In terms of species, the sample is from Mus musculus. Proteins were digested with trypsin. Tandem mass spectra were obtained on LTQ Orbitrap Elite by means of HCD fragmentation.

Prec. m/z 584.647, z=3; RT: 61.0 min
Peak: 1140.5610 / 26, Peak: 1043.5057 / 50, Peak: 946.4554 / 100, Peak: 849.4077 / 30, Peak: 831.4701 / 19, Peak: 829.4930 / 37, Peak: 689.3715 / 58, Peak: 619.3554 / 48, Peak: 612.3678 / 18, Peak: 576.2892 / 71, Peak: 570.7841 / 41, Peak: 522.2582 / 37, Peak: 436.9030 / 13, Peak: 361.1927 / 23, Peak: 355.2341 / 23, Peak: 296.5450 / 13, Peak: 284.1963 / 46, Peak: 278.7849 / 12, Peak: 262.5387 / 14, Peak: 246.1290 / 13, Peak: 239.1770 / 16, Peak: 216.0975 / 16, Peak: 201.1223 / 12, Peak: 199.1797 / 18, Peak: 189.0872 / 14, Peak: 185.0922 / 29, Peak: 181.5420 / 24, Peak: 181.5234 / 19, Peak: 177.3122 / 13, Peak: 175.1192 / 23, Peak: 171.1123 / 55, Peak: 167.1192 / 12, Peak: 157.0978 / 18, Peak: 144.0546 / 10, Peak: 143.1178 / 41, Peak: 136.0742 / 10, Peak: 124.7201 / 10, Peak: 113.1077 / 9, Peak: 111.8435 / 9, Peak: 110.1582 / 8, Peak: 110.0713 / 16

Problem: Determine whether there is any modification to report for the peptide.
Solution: Yes. The peptide carries the following: carbamidomethylation on C10.

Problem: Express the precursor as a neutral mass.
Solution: 1750.919 Da, where the mass equals 3 times (m/z − 1.00728).

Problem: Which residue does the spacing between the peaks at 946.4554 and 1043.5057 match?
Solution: The two peaks differ by 97.0503; this matches proline (P), residue mass 97.0528.

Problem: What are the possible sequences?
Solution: AVLLQSPPPC(+57.02)ISQWR
Chance of being right: 99%

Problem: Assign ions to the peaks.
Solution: y1 +R (175.1192), y4 +SQW (576.2892), y5 +I (689.3715), y6 +C(+57.02) (849.4077), y7 +P (946.4554), y8 +P (1043.5057), y8++ (522.2582), y9 +P (1140.5610), y9++ (570.7841), b2 +AV (171.1123), b3 +L (284.1963), b6 +LQS (612.3678), a2 (143.1178), internal SP-CO (157.0978), internal SP (185.0922), internal IS (201.1223), internal QS (216.0975), internal LLQ (355.2341)